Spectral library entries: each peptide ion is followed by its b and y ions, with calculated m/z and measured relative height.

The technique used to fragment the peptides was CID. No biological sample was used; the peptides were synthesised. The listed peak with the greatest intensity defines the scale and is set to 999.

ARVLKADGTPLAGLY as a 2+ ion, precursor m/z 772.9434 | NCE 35
228.146 35 b(2)
295.165 30 y(2)
327.214 72 b(3)
352.187 11 y(3)
377.732 14 b(7)^2
406.243 10 b(8)^2
423.224 69 y(4)
440.298 348 b(4)
505.293 14 b(10)^2
536.308 17 y(5)
553.298 244 y(11)^2
561.835 143 b(11)^2
568.393 375 b(5)
597.354 401 b(12)^2
625.864 336 b(13)^2
633.361 729 y(6)
639.430 214 b(6)
659.374 290 y(13)^2
682.406 999 b(14)^2
734.408 48 y(7)
737.425 40 y(14)^2
754.457 957 b(7)
791.430 74 y(8)
811.478 120 b(8)
906.457 106 y(9)
912.526 584 b(9)
977.494 98 y(10)
1009.579 37 b(10)
1105.589 97 y(11)
1122.663 294 b(11)
1193.700 129 b(12)
1218.673 21 y(12)
1250.722 56 b(13)
1317.741 39 y(13)
1363.806 11 b(14)

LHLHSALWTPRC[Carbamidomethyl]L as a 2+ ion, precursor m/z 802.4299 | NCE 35
251.150 272 b(2)
292.133 21 y(2)
330.185 41 b(6)^2
364.234 422 b(3)
386.727 25 b(7)^2
448.234 50 y(3)
473.252 128 y(7)^2
501.293 159 b(4)
530.290 48 b(9)^2
545.286 999 y(4)
552.287 45 y(9)^2
588.325 243 b(5)
620.816 211 y(10)^2
646.334 902 y(5)
659.362 327 b(6)
677.358 387 y(11)^2
736.883 345 b(12)^2
745.888 436 y(12)^2
772.446 759 b(7)
832.413 689 y(6)
945.497 508 y(7)
958.526 595 b(8)
1016.535 512 y(8)
1059.573 501 b(9)
1103.567 904 y(9)
1156.626 40 b(10)
1240.625 897 y(10)
1312.727 18 b(11)
1353.710 385 y(11)

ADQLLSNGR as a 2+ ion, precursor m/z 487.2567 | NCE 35
175.119 15 y(1)
187.071 28 b(2)
217.111 6 y(4)^2
232.140 72 y(2)
273.653 9 y(5)^2
315.130 190 b(3)
330.195 6 y(6)^2
346.183 234 y(3)
394.225 255 y(7)^2
428.214 381 b(4)
433.215 999 y(4)
451.738 34 y(8)^2
541.298 599 b(5)
546.299 706 y(5)
628.330 144 b(6)
659.383 287 y(6)
742.373 37 b(7)
787.442 33 y(7)
799.394 11 b(8)
902.469 1 y(8)

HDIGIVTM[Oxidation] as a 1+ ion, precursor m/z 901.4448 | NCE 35
253.093 13 b(2)
267.101 30 y(2)
366.169 100 y(3)
366.177 100 b(3)
423.199 102 b(4)
479.253 20 y(4)
536.275 512 y(5)
536.283 512 b(5)
635.351 999 b(6)
649.359 206 y(6)
736.399 594 b(7)
764.386 57 y(7)